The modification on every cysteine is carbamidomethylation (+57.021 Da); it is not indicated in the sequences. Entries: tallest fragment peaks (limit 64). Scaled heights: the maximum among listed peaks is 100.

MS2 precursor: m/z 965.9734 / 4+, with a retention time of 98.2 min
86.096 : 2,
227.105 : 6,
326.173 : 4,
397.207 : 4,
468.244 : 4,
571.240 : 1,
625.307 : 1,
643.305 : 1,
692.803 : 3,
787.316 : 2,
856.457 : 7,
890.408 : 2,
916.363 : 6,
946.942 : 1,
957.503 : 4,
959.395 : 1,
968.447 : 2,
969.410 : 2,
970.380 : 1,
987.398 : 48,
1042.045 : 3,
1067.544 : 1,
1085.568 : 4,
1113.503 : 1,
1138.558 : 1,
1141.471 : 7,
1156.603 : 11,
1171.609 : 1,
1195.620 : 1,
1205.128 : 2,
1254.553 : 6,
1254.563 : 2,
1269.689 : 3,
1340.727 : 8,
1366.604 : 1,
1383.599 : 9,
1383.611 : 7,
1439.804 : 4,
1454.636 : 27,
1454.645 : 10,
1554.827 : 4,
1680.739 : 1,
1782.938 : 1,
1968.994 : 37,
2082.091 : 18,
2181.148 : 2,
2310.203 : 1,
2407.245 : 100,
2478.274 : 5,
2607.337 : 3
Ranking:
  MQFQHDEAPGLEAPEVLGEEVDVALAQTPVRNDQK (prob. 99%)
PTMs: none | Formula: C166H262N46O58S | Monoisotopic mass: 3859.8687 Da | Bonds covered: 20 of 34 | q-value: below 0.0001 | Protein match: Protein translocase subunit SecA (secA, A0A5E6MNJ2) | Residues: 854-888 | Organism: Pseudomonas fluorescens | Precursor neutral mass: 3859.864 Da | Order not shown by the fragments: M1-D6, P9-G10, G18-E19, E20-V21, P29-K35
Marked peaks: 86.096 (imm(L/I)), 227.105 (internal PE), 326.173 (internal PEV), 397.207 (internal PGLE), 468.244 (internal PGLEA), 571.240 (b10^2), 643.305 (y5-17), 787.316 (b6), 856.457 (y7), 890.408 (b16^2), 916.363 (b7), 946.942 (b17^2), 957.503 (y8), 970.380 (b8-17), 987.398 (b8), 1067.544 (y9-18), 1085.568 (y9), 1141.471 (b10), 1156.603 (y10), 1195.620 (y22-17^2), 1254.553 (b11), 1269.689 (y11), 1340.727 (y12), 1383.599 (b12), 1439.804 (y13), 1454.636 (b13), 1554.827 (y14), 1680.739 (b15), 1782.938 (y16), 1968.994 (y18), 2082.091 (y19), 2181.148 (y20), 2310.203 (y21), 2407.245 (y22), 2478.274 (y23), 2607.337 (y24)

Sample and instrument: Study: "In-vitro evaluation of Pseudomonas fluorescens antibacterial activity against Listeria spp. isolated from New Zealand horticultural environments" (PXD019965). The sample is from Pseudomonas fluorescens. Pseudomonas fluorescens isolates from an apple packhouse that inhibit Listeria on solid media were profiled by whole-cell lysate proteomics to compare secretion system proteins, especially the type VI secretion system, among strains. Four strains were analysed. Sample conditions: material: cells; medium: BHI broth; time: 24 h growth; extract: whole-cell lysate, tryptic digest. Digestion enzyme: trypsin. Spectrometer: TripleTOF 6600.